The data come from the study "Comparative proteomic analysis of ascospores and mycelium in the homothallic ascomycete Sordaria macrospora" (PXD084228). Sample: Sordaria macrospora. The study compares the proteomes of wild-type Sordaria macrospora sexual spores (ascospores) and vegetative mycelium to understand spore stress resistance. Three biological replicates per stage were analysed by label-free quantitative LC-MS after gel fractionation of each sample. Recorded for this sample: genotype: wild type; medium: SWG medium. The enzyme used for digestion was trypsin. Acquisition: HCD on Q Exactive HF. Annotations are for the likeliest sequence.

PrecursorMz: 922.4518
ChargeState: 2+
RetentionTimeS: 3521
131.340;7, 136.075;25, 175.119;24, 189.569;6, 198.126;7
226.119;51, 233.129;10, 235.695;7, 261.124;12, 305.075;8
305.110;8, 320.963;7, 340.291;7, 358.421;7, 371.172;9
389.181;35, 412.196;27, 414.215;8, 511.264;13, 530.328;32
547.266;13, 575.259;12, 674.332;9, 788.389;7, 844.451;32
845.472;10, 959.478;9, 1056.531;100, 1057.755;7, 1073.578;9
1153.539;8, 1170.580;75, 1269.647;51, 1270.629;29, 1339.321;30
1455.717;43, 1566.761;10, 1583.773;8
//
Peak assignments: 175.119 = y(1); 530.328 = y(4); 844.451 = y(7); 959.478 = y(8); 1056.531 = y(9); 1170.580 = y(10); 1269.647 = y(11); 1455.717 = y(12); 1583.773 = y(13); 261.124 = b(2); 389.181 = b(3); 575.259 = b(4); 674.332 = b(5); 414.215 = y(7)-NH3++; 1153.539 = y(10)-NH3; 1566.761 = y(13)-NH3; 371.172 = b(3)-H2O; 233.129 = a(2); 547.266 = a(4); 226.119 = int PQ; 412.196 = int PQW; 511.264 = int PQWV; 136.075 = imm. Y
Potential peptides:
#1 YPQWVNPDAQDLLER (99%)
Calculated mass: 1842.8901 Da; Explained intensity: 80%; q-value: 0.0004; From protein: cAMP-dependent protein kinase (SMACR_07080, A0A8S8ZHK5); Precursor neutral mass: 1842.889 Da; Order not fixed by the main ion series: Y1-P2, A9-D11, L12-E14